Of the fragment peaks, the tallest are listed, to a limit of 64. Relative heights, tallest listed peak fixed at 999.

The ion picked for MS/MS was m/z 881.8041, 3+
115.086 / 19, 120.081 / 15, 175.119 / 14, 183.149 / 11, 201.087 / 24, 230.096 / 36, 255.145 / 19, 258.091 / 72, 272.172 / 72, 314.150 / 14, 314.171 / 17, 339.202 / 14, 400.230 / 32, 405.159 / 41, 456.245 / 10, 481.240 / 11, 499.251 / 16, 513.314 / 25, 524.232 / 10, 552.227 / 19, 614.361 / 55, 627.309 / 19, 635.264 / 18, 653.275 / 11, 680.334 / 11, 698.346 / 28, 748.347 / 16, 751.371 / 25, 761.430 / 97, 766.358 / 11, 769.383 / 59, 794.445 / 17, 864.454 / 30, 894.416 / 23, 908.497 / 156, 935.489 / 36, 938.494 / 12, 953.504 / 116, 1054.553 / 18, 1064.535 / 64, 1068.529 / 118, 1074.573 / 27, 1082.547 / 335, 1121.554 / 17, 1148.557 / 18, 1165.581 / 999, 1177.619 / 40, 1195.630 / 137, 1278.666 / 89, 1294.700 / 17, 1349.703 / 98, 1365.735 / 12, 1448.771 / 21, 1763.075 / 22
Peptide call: SGSGPIQAALAELVALPC[Carbamidomethyl]FFTLQPR
Match probability: 99%
Precursor mass error: +0.5 ppm
Backbone bonds with an ion: 18 of 24
Matched peaks:
* 120.081 = imm(F)
* 175.119 = y1
* 201.087 = int(AE)
* 230.096 = int(PC[Carbamidomethyl]-CO)
* 255.145 = y2-NH3
* 258.091 = int(PC[Carbamidomethyl])
* 272.172 = y2
* 314.171 = int(LAE)
* 339.202 = int(PIQ)
* 400.230 = y3
* 405.159 = int(PC[Carbamidomethyl]F)
* 481.240 = b6-H2O
* 499.251 = b6
* 513.314 = y4
* 552.227 = int(PC[Carbamidomethyl]FF)
* 614.361 = y5
* 627.309 = b7
* 653.275 = int(PC[Carbamidomethyl]FFT)
* 680.334 = b8-H2O
* 698.346 = b8
* 751.371 = b9-H2O
* 761.430 = y6
* 766.358 = int(PC[Carbamidomethyl]FFTL)
* 769.383 = b9
* 864.454 = b10-H2O
* 908.497 = y7
* 935.489 = b11-H2O
* 953.504 = b11
* 1054.553 = a12
* 1064.535 = b12-H2O
* 1068.529 = y8
* 1082.547 = b12
* 1148.557 = y9-NH3
* 1165.581 = y9
* 1177.619 = b13-H2O
* 1195.630 = b13
* 1278.666 = y10
* 1294.700 = b14
* 1349.703 = y11
* 1365.735 = b15
* 1448.771 = y12

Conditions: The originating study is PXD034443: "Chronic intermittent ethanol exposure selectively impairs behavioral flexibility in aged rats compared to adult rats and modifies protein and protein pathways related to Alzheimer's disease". The sample was taken from Rattus norvegicus. Sample details: material: hippocampus; time: young adult (8 weeks old at start); tmt mix: ethanol gavage and water gavage rats; fraction: 21. Cleavage enzyme: trypsin. Run on Q Exactive HF.